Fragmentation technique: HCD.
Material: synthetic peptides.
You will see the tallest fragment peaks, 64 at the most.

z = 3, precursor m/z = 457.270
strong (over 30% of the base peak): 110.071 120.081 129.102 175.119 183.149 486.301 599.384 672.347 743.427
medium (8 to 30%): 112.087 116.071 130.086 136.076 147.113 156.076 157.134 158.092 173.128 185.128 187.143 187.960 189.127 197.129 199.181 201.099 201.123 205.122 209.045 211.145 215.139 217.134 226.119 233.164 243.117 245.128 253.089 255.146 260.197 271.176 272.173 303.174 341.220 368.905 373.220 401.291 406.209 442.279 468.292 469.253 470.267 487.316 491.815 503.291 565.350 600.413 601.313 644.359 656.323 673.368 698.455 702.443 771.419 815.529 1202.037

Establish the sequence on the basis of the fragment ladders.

The precursor has m/z 457.270 and charge 3+, which gives a neutral mass of 1368.788 Da.

Reading the y ions from the C-terminus, with water plus a proton (19.018) as the start:
y1 175.119: +156.101 = R
y2 272.173: +97.054 = P
y3 373.220: +101.047 = T
y4 486.301: +113.081 = L/I
y5 599.384: +113.083 = L/I
y6 698.455: +99.071 = V
Whole peptide (MH+) minus the last y ion: 671.34 = a gap, left open

b series read N-terminus first; origin at a proton (1.007):
b 470.267: +469.260 = a gap, left open
b 601.313: +131.046 = M
b 672.347: +71.034 = A
b 771.419: +99.072 = V

Sequence with mass gaps: {469.260}MAVLLTPR. L = Leu or Ile.

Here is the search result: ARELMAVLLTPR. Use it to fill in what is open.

469.260 = AREL (calculated 469.265)
The whole peptide comes to 1368.791 Da, against 1368.788 measured.

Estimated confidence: secure, 99%
Assigned peaks:
ion	m/z
imm R-17	112.087
y1-17	158.092
y1	175.119
y2-17	255.146
y2	272.173
y6-17^2	341.220
y3	373.220
a4	442.279
y4-18	468.292
b4	470.267
y4	486.301
y5	599.384
b5	601.313
a6	644.359
b6	672.347
y6	698.455
a7	743.427
b7	771.419